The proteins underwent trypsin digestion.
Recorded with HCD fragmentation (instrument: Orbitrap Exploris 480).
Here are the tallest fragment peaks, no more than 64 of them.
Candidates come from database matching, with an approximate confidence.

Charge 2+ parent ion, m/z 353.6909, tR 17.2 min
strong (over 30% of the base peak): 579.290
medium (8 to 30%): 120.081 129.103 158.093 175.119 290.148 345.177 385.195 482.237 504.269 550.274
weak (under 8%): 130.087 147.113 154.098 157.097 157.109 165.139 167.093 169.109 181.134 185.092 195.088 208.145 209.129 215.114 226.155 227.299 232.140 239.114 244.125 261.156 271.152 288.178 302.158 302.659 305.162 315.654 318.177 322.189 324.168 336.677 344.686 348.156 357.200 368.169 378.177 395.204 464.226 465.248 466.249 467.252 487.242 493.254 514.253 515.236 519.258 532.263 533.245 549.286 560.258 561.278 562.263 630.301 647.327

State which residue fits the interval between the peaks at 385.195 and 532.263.
The gap equals 147.068 and corresponds to phenylalanine (F), which has a residue mass of 147.068.

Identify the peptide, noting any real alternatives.
RGGGGFR
Match confidence: 0.98

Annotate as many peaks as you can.
175.119: y1 | 322.189: y2 | 493.254: y5 | 550.274: y6 | 271.152: b3 | 385.195: b5 | 532.263: b6 | 157.109: y1-H2O | 158.093: y1-NH3 | 305.162: y2-NH3 | 533.245: y6-NH3 | 368.169: b5-NH3 | 514.253: b6-H2O | 515.236: b6-NH3 | 357.200: a5 | 504.269: a6 | 344.686: precursor-H2O++ | 345.177: precursor-NH3++ | 120.081: imm. F

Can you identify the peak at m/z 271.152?
mz=271.152; ion=b3; description=the first 3 residues (RGG), charge 1+

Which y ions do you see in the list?
y1, y2, y5 and y6.